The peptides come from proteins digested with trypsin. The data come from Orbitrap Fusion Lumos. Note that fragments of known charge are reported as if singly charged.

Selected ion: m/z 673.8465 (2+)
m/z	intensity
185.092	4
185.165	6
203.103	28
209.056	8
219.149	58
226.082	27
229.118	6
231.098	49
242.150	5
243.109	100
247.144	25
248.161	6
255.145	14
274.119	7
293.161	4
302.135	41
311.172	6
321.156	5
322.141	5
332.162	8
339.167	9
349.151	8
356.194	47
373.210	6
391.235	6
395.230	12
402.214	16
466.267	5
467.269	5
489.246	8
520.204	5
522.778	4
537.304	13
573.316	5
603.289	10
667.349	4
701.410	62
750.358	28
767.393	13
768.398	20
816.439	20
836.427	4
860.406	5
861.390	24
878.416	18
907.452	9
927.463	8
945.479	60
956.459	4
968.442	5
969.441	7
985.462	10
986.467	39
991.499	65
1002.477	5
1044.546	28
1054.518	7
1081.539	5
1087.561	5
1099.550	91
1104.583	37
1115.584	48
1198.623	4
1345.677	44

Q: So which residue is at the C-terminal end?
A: That is histidine (H).

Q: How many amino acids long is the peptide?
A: The peptide is 11 residues long.

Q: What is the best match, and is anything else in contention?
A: NQILQFNSFVH (prob. 0.99)

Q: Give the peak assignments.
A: 226.082 b2-17, 243.109 b2, 255.145 y2, 339.167 b3-17, 349.151 int(FNS), 356.194 b3, 402.214 y3, 489.246 y4, 603.289 y5, 750.358 y6, 860.406 y7-18, 861.390 y7-17, 878.416 y7, 927.463 b8-18, 945.479 b8, 991.499 y8, 1087.561 y9-17, 1104.583 y9

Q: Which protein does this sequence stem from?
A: Nucleoporin NUP82 (NUP82, P40368), residues 636 to 646.

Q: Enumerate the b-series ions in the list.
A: b2, b3 and b8.